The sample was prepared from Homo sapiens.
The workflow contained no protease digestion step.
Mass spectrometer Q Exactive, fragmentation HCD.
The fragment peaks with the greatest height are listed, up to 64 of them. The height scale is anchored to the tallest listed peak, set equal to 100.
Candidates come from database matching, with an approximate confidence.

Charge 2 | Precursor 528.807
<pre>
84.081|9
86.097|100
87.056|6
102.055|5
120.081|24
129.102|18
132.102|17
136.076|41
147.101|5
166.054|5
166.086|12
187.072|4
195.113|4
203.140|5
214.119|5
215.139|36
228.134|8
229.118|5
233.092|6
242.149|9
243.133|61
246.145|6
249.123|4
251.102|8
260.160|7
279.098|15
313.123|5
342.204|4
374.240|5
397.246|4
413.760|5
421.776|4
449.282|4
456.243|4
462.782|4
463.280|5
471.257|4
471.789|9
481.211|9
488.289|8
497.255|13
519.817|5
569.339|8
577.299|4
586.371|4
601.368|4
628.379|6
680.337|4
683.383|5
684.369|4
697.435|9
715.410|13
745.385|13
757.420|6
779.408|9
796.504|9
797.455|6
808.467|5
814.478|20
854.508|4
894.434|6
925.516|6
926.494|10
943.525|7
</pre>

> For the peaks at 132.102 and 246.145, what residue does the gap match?
A residue mass of 114.043, that of asparagine (N), matches the observed gap of 114.043.

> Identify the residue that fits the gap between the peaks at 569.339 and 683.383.
The residue mass of asparagine (N) is 114.043, which matches the gap of 114.044.

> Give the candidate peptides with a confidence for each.
IEVNINKNL
Estimated probability: 0.99

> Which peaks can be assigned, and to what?
imm. L/I = 86.097 | b2+ = 243.133 | a2+ = 215.139 | y7+ = 814.478 | y1+ = 132.102 | y6+ = 715.410 | y8-NH3+ = 926.494 | imm. K-NH3 = 84.081 | b5+ = 569.339 | y2-H2O+ = 228.134 | y4+ = 488.289 | y8+ = 943.525 | y7-NH3+ = 797.455 | b8+ = 925.516 | y2+ = 246.145 | imm. N = 87.056 | y2-NH3+ = 229.118 | b6+ = 683.383 | imm. E = 102.055 | y3+ = 374.240 | internal VN = 214.119 | b4+ = 456.243 | y5+ = 601.368 | y4-NH3+ = 471.257 | b3+ = 342.204

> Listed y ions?
y1, y2, y3, y4, y5, y6, y7 and y8.

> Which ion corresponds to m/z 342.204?
Ion: b3+. m/z: 342.204. Corresponds to the first 3 residues (IEV), charge 1+.

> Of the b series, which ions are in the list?
b2, b3, b4, b5, b6 and b8.

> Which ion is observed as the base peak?
Identity of m/z 86.097: imm. L/I - the immonium ion of leucine or isoleucine.